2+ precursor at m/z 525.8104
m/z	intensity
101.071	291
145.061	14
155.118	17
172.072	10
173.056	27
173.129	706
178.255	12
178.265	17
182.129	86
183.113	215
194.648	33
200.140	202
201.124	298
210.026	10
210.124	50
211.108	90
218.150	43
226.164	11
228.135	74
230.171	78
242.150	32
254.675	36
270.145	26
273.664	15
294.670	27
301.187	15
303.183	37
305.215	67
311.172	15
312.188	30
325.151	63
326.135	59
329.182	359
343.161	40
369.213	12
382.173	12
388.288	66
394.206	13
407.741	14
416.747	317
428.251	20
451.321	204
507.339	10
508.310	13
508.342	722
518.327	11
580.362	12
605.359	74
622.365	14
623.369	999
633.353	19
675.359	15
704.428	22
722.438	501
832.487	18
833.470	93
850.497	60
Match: SIQVDGK(+304.21)
ID confidence: 0.90
Alternatives: SLQVDGK(+304.21) (0.05)
These differ only by I and L, which have the same mass.
Molecular formula: C39[13C]7H80N10[15N]2O15 | Precursor mass error: +2.0 ppm | Backbone bonds with an ion: 5 of 6 | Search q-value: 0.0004 | Observed mass: 1049.606 Da | Stretches of unproven order: S1-I2
Peak annotations (best match):
101.07: immonium Q
145.06: internal DG-CO
173.06: internal DG
173.13: a2+
183.11: b2-H2O+
200.14: internal QV-CO
201.12: b2+
228.14: internal QV
242.15: internal IQ
301.19: a3+
305.22: intact tag
311.17: b3-H2O+
329.18: b3+
343.16: internal QVD
416.75: y5-H2O++
428.25: b4+
451.32: y1+
508.34: y2+
605.36: y3-H2O+
623.37: y3+
704.43: y4-H2O+
722.44: y4+
832.49: y5-H2O+
833.47: y5-NH3+
850.50: y5+

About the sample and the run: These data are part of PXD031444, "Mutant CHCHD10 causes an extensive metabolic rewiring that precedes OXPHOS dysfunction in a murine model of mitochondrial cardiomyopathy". The sample derives from Mus musculus. Digestion was done with trypsin. The fragmentation method was HCD, and the measurements were made on Orbitrap Fusion Lumos.